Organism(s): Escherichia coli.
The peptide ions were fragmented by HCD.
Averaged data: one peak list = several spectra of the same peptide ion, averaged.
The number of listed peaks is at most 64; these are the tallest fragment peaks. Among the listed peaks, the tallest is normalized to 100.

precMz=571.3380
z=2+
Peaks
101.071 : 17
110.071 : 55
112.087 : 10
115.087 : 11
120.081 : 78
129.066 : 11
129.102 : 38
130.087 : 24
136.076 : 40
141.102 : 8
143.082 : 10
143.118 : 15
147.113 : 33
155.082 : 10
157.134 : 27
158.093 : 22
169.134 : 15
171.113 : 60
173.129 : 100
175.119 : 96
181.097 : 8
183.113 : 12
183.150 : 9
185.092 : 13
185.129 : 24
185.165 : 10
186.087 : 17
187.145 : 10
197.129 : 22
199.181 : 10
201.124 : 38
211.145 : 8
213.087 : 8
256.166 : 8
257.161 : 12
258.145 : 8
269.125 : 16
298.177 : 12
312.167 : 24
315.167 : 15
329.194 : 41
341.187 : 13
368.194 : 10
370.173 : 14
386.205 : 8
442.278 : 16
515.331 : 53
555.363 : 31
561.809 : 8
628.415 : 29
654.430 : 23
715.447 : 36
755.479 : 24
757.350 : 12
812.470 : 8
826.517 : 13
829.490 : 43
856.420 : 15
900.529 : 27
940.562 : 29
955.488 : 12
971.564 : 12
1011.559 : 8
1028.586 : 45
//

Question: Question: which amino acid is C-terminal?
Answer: R, arginine.

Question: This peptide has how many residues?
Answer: Residue count: 12.

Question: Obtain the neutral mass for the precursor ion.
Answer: 1140.661 Da, from (m/z − 1.00728) × 2.

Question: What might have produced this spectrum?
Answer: IGAANSLGAIVR 0.99

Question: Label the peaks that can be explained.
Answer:
112.09	immonium R-NH3
143.12	a2
158.09	y1-NH3
171.11	b2
175.12	y1
257.16	y2-NH3
258.15	SLG internal
315.17	NSL internal
386.21	ANSL internal
515.33	y5
628.42	y6
715.45	y7
812.47	y8-NH3
829.49	y8
900.53	y9
971.56	y10
1011.56	y11-NH3
1028.59	y11

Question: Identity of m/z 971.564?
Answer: The ion y10 gives the peak at m/z 971.564; it corresponds to the last 10 residues (AANSLGAIVR), charge 1+.

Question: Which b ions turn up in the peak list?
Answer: b2.

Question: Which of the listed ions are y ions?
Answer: y1, y5, y6, y7, y8, y9, y10 and y11.